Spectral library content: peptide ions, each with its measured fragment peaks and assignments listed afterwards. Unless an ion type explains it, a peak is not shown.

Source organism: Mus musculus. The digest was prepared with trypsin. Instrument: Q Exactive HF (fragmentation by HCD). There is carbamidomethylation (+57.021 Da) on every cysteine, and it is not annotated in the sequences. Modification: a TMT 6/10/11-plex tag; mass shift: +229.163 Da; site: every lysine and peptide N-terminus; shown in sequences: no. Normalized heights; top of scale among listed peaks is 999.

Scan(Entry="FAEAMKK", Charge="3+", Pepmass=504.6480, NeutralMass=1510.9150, mz=[120.0810,230.1703,349.2433,376.2751,377.2383,420.2800,448.2752,468.3102,549.3229,568.3489,577.3182,620.3614,648.3553,733.5350,779.3969], intensity=[98,999,110,234,135,45,77,38,35,36,181,25,107,30,59], label=["imm(F)","whole tag","a1","y1","b1","a2","b2","y4++","a3","y6++","b3","a4","b4","y2","b5"])
ID confidence: almost certain, 99%